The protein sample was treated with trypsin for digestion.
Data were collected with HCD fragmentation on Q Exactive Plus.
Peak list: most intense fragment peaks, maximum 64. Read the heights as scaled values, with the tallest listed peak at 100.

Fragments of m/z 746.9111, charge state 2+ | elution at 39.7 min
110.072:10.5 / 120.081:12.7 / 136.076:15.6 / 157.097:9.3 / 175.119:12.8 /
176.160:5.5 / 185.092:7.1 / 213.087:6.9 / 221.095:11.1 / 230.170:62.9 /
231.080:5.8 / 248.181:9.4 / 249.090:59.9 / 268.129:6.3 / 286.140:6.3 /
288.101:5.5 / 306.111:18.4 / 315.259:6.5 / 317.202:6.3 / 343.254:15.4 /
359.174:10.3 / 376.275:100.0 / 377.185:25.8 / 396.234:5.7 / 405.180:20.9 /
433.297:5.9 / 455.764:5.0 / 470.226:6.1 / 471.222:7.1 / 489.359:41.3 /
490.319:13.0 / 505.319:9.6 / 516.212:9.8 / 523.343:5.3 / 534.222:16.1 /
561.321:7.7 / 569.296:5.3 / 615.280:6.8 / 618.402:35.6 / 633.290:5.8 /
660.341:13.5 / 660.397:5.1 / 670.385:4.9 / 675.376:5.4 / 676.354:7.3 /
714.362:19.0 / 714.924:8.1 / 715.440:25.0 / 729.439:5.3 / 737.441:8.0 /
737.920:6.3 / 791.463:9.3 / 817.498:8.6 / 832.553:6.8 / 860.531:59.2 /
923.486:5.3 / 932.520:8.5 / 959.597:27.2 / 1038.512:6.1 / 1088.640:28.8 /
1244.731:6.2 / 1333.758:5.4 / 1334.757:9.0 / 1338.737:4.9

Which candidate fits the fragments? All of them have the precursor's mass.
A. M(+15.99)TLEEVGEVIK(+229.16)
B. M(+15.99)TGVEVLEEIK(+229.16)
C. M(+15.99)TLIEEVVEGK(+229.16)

The answer is B. The number of matched b and y ions is 4 for A, 12 for B and 4 for C.

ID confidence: very strong
Peak identities: 157.097 -> internal GV, 185.092 -> b2-CH4SO, 221.095 -> a2, 230.170 -> whole tag, 231.080 -> b2-H2O, 249.090 -> b2, 268.129 -> internal GVE-H2O, 286.140 -> internal GVE, 288.101 -> b3-H2O, 306.111 -> b3, 376.275 -> y1, 377.185 -> a4, 405.180 -> b4, 470.226 -> b5-CH4SO, 489.359 -> y2, 516.212 -> b5-H2O, 534.222 -> b5, 569.296 -> b6-CH4SO, 615.280 -> b6-H2O, 618.402 -> y3, 633.290 -> b6, 729.439 -> y4-H2O, 860.531 -> y5, 959.597 -> y6, 1088.640 -> y7, 1244.731 -> y9